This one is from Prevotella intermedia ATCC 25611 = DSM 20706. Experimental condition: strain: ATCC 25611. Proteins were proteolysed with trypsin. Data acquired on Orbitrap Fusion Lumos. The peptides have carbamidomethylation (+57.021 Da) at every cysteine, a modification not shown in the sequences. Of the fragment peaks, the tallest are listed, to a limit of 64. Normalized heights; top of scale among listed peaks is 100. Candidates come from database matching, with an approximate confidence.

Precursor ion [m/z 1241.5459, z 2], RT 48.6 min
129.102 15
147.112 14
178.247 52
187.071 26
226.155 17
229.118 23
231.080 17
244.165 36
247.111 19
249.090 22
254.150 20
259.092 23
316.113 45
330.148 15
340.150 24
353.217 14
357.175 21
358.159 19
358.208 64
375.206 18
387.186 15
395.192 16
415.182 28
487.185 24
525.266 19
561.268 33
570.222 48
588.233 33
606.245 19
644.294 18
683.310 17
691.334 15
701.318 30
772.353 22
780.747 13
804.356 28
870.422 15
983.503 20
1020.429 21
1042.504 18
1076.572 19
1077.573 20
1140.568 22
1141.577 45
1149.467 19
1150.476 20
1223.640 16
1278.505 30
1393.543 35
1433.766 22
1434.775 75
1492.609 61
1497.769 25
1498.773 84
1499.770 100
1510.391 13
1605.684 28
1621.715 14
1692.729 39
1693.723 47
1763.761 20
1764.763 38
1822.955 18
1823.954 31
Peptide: EEVM[+15.9949]TLASIVDEETDNEGEMPK (99%)
PTMs: oxidation on M4
Chemical formula: C101H164N24O44S2
Calculated mass: 2481.0775 Da
Precursor mass error: -0.1 ppm
Share of listed intensity explained: 40%
Cleavages seen: 16 of 21
Protein: Endolytic murein transglycosylase (mltG, A0A2G8ICC4)
Residues: 208-229
Species: Prevotella intermedia
Peak assignments:
- y1, 147.112
- y2, 244.165
- y3, 375.206
- y5, 561.268
- y7, 804.356
- y9, 1020.429
- y10, 1149.467
- y11, 1278.505
- y12, 1393.543
- y13, 1492.609
- y14, 1605.684
- y15, 1692.729
- y16, 1763.761
- b2, 259.092
- b3, 358.159
- b5, 606.245
- y1-H2O, 129.102
- y2-H2O, 226.155
- b3-H2O, 340.150
- b4-H2O, 487.185
- b5-H2O, 588.233
- b6-H2O, 701.318
- b7-H2O, 772.353
- y10 isotope, 1150.476
- y15 isotope, 1693.723
- y16 isotope, 1764.763
Apparently also in the isolation window: GEEVVEINIPAGVAEGM[+15.9949]VVNVPNK/2 at m/z 1240.64, with b2 187.071, b3 316.113, y3 358.208, b4 415.182, b8 870.422, b9 983.503, y15 1497.769